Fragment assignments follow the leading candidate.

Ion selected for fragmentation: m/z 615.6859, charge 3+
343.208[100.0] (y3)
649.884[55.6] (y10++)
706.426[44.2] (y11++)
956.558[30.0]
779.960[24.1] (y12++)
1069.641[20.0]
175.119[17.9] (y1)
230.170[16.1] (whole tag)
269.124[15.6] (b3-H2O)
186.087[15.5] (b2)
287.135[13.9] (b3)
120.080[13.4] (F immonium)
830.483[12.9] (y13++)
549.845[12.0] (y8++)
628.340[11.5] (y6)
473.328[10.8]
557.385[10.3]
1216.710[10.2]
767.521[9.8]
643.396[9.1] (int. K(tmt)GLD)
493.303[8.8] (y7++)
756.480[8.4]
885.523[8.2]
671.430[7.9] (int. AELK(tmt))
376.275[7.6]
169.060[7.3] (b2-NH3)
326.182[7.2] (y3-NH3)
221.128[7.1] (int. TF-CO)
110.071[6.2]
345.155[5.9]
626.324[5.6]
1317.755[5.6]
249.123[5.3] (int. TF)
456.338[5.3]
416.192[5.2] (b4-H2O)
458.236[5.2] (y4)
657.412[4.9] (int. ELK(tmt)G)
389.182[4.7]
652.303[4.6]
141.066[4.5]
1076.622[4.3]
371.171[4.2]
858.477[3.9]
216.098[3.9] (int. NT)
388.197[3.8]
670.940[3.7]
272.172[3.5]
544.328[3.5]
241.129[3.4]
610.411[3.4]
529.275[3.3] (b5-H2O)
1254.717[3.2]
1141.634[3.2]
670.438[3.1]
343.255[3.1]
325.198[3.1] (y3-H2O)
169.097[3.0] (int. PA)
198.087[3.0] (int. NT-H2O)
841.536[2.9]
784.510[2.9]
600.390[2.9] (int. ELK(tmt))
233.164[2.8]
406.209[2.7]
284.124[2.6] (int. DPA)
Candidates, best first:
1. ANTFIAELK(tmt)GLDPAR, 0.99
Elemental formula: C80[13C]4H138N21[15N]O24; Calculated mass: 1844.0359 Da; Precursor error: -0.0 ppm; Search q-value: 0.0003; Protein: Malate dehydrogenase, mitochondrial (MDH2, K0J107); Species: Felis catus; Measured neutral mass: 1844.036 Da; Residues the ladder does not order: A1-N2, A6-E7, G10-L11, P13-A14

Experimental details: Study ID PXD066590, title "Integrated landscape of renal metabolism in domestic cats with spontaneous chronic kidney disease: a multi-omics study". The sample originates from Felis catus. The sample: material: kidney medulla. Enzymatic digestion was performed using trypsin. Recorded on Orbitrap Fusion Lumos.